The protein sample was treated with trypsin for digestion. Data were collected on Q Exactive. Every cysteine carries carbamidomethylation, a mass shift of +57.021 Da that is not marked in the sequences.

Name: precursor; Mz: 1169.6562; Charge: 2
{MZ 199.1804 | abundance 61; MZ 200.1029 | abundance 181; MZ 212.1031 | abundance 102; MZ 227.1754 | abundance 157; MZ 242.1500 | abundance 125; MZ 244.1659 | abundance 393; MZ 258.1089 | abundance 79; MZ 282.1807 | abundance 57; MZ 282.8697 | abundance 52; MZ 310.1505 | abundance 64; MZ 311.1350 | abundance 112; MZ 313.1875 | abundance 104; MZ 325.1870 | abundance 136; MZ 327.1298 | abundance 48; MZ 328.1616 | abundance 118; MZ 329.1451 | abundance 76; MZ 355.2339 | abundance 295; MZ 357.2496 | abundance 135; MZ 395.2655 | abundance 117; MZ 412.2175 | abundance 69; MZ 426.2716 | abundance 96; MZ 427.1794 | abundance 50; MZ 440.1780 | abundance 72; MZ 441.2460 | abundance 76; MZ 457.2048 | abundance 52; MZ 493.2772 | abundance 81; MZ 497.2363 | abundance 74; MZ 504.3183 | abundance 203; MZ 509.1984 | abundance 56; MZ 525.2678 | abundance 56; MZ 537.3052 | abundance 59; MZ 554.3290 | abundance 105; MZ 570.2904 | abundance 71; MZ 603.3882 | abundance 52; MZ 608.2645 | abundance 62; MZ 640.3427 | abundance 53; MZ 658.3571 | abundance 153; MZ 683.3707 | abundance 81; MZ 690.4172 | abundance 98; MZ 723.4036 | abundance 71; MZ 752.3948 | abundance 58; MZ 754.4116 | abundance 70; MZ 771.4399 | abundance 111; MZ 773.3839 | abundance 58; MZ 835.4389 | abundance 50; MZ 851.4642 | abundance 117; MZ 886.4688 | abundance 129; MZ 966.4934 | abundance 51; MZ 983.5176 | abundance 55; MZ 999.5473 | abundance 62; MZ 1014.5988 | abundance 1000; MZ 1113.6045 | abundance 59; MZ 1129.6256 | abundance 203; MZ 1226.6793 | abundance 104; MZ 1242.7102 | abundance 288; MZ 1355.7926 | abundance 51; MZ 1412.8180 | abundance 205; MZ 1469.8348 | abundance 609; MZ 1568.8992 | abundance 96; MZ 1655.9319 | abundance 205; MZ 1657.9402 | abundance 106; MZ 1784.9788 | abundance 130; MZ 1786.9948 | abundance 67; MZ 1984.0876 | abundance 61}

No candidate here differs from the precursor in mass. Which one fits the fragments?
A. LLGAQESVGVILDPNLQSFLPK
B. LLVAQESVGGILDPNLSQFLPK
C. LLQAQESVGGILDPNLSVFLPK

C = LLQAQESVGGILDPNLSVFLPK. Matched b and y ion counts: 6 for A, 4 for B and 21 for C.

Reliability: 0.99
Fragment annotation: a2 = 199.1804, int QA = 200.1029, int PN = 212.1031, b2 = 227.1754, int LQ = 242.1500, y2 = 244.1659, int QE = 258.1089, int AQE-H2O = 311.1350, int LQA = 313.1875, int PNL = 325.1870, int DPN = 327.1298, int QAQ = 328.1616, int AQE = 329.1451, b3 = 355.2339, y3 = 357.2496, int PNLS = 412.2175, b4 = 426.2716, int LQAQ = 441.2460, int QAQE = 457.2048, y4 = 504.3183, b5-NH3 = 537.3052, b5 = 554.3290, y5 = 603.3882, int PNLSVF = 658.3571, b6 = 683.3707, y6 = 690.4172, b7-H2O = 752.3948, b8-H2O = 851.4642, b10-NH3 = 966.4934, b10 = 983.5176, y9 = 1014.5988, y10 = 1129.6256, y11 = 1242.7102, y12 = 1355.7926, y13 = 1412.8180, y14 = 1469.8348, y15 = 1568.8992, y16 = 1655.9319, y17 = 1784.9788, y19 = 1984.0876